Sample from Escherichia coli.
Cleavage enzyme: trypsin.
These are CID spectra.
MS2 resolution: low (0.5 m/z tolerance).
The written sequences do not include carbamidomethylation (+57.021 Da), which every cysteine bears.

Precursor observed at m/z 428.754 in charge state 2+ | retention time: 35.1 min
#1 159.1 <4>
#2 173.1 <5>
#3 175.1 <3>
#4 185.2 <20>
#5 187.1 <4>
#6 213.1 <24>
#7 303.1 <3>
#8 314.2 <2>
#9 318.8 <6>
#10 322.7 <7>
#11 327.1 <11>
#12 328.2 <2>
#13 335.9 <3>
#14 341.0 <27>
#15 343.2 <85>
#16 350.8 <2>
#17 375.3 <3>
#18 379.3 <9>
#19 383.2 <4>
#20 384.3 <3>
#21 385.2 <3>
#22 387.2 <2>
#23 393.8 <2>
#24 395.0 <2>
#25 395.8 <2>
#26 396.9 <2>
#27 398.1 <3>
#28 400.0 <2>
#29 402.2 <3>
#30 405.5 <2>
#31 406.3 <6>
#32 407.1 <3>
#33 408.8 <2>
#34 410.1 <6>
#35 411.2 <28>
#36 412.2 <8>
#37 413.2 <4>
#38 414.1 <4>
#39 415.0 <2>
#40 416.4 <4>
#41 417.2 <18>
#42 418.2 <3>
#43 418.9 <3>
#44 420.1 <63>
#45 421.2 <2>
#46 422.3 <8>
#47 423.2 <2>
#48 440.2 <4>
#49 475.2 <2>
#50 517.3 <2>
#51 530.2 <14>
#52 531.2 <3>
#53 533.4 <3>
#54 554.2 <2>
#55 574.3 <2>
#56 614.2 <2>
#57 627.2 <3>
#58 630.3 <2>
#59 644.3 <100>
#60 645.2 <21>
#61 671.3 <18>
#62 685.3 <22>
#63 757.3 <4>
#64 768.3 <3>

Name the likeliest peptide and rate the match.
VLNLNQR
Match confidence: secure, 99%
Lower-ranked matches: none

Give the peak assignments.
175.1	y1
303.1	y2
417.2	y3
530.2	y4
644.3	y5
757.3	y6
379.3	y6(2+)
213.1	b2
327.1	b3
440.2	b4
554.2	b5
627.2	y5-17
422.3	b4-18
185.2	a2
420.1	parent-18(2+)
418.2	y3+i
531.2	y4+i
645.2	y5+i

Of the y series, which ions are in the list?
y1, y2, y3, y4, y5 and y6.

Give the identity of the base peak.
Peak m/z 644.3 -> y5: the last 5 residues (NLNQR), charge 1+.

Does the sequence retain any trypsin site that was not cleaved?
No.

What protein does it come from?
UPF0053 protein YegH (yegH, P76389), residues 294 to 300.